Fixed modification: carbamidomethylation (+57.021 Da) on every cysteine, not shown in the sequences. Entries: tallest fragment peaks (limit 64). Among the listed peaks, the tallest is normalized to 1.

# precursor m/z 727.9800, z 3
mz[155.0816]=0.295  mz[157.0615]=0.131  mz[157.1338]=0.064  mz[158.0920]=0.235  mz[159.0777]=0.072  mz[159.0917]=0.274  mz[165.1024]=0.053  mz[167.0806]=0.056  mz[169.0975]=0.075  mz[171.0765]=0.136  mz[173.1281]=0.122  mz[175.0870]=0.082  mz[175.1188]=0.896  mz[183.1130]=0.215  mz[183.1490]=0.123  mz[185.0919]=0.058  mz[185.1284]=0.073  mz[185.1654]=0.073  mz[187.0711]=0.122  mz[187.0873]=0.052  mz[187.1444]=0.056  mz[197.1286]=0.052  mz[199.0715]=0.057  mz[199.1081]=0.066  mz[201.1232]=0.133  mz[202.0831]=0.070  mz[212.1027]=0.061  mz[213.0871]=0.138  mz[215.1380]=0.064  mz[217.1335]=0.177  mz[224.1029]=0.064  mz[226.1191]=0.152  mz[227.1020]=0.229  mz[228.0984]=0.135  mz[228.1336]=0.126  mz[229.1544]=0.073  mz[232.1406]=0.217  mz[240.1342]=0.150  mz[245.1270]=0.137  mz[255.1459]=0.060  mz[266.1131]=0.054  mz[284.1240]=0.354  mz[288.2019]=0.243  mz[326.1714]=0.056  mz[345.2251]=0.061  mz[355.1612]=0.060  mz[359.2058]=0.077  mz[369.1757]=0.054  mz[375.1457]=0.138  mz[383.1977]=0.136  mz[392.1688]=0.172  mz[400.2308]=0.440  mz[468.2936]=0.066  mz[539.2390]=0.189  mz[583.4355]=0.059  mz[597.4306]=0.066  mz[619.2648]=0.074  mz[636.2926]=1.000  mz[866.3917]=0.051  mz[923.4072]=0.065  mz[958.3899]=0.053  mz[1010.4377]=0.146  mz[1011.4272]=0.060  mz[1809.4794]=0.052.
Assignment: GPEVSNSDGDLTSGTEPFCGR
Posterior probability: 0.99
Intensity explained: 55%
Bond coverage: 11 of 20
Organism: Homo sapiens
Order taken from the database: G1-P2, S5-T12, T15-E16
Peak assignments:
mz[155.0816]=0.295 [b2]  mz[157.0615]=0.131 [?]  mz[157.1338]=0.064 [?]  mz[158.0920]=0.235 [y1-NH3]  mz[159.0777]=0.072 [internal-GT]  mz[159.0917]=0.274 [?]  mz[165.1024]=0.053 [?]  mz[167.0806]=0.056 [?]  mz[169.0975]=0.075 [?]  mz[171.0765]=0.136 [?]  mz[173.1281]=0.122 [?]  mz[175.0870]=0.082 [?]  mz[175.1188]=0.896 [y1]  mz[183.1130]=0.215 [?]  mz[183.1490]=0.123 [?]  mz[185.0919]=0.058 [?]  mz[185.1284]=0.073 [?]  mz[185.1654]=0.073 [?]  mz[187.0711]=0.122 [?]  mz[187.0873]=0.052 [?]  mz[187.1444]=0.056 [internal-LT-CO]  mz[197.1286]=0.052 [internal-LT-H2O]  mz[199.0715]=0.057 [?]  mz[199.1081]=0.066 [internal-PE-CO]  mz[201.1232]=0.133 [?]  mz[202.0831]=0.070 [internal-SN]  mz[212.1027]=0.061 [?]  mz[213.0871]=0.138 [?]  mz[215.1380]=0.064 [internal-LT]  mz[217.1335]=0.177 [internal-PF-CO]  mz[224.1029]=0.064 [?]  mz[226.1191]=0.152 [?]  mz[227.1020]=0.229 [internal-PE]  mz[228.0984]=0.135 [?]  mz[228.1336]=0.126 [?]  mz[229.1544]=0.073 [?]  mz[232.1406]=0.217 [y2]  mz[240.1342]=0.150 [?]  mz[245.1270]=0.137 [internal-PF]  mz[255.1459]=0.060 [?]  mz[266.1131]=0.054 [b3-H2O]  mz[284.1240]=0.354 [b3]  mz[288.2019]=0.243 [?]  mz[326.1714]=0.056 [internal-PEV]  mz[345.2251]=0.061 [?]  mz[355.1612]=0.060 [?]  mz[359.2058]=0.077 [?]  mz[369.1757]=0.054 [?]  mz[375.1457]=0.138 [y3-NH3]  mz[383.1977]=0.136 [b4]  mz[392.1688]=0.172 [y3]  mz[400.2308]=0.440 [?]  mz[468.2936]=0.066 [?]  mz[539.2390]=0.189 [y4]  mz[583.4355]=0.059 [?]  mz[597.4306]=0.066 [?]  mz[619.2648]=0.074 [y5-NH3]  mz[636.2926]=1.000 [y5]  mz[866.3917]=0.051 [y7]  mz[923.4072]=0.065 [y8]  mz[958.3899]=0.053 [?]  mz[1010.4377]=0.146 [y9]  mz[1011.4272]=0.060 [?]  mz[1809.4794]=0.052 [?].

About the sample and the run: The analysed material came from Homo sapiens. Experimental condition: material: urinary exosomes. Proteins were digested with trypsin. The data were collected using HCD fragmentation.